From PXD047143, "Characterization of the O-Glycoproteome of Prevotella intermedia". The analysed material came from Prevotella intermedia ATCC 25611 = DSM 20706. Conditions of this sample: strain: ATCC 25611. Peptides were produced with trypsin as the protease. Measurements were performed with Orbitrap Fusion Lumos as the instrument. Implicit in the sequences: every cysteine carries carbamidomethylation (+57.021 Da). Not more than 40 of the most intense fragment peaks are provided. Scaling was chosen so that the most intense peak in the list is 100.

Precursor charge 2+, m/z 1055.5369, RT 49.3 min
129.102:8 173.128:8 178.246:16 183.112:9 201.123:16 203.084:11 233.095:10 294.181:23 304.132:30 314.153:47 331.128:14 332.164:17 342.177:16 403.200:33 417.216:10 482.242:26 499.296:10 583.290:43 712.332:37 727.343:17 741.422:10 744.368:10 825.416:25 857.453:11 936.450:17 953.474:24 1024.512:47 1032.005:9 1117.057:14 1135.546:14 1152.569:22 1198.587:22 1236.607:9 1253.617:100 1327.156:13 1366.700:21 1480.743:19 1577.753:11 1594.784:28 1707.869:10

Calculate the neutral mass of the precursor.
2109.059 Da, the result of (m/z minus 1.00728) times 2.

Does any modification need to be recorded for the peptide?
None to report.

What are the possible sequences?
#1 VTMALNNITQAQLETGMFK	0.99

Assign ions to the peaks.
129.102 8 y1-H2O
173.128 8 a2
178.246 16 unassigned
183.112 9 b2-H2O
201.123 16 b2
203.084 11 internal MA
233.095 10 internal TM
294.181 23 y2
304.132 30 internal TMA
314.153 47 b3-H2O
331.128 14 unassigned
332.164 17 b3
342.177 16 internal LNN
403.200 33 b4
417.216 10 internal TMAL
482.242 26 y4
499.296 10 unassigned
583.290 43 y5
712.332 37 y6
727.343 17 b7-NH3
741.422 10 unassigned
744.368 10 b7
825.416 25 y7
857.453 11 b8
936.450 17 y8-NH3
953.474 24 y8
1024.512 47 y9
1032.005 9 unassigned
1117.057 14 unassigned
1135.546 14 y10-NH3
1152.569 22 y10
1198.587 22 unassigned
1236.607 9 unassigned
1253.617 100 y11
1327.156 13 unassigned
1366.700 21 y12
1480.743 19 y13
1577.753 11 y14-NH3
1594.784 28 y14
1707.869 10 y15

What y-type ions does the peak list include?
y2, y4, y5, y6, y7, y8, y9, y10, y11, y12, y13, y14 and y15.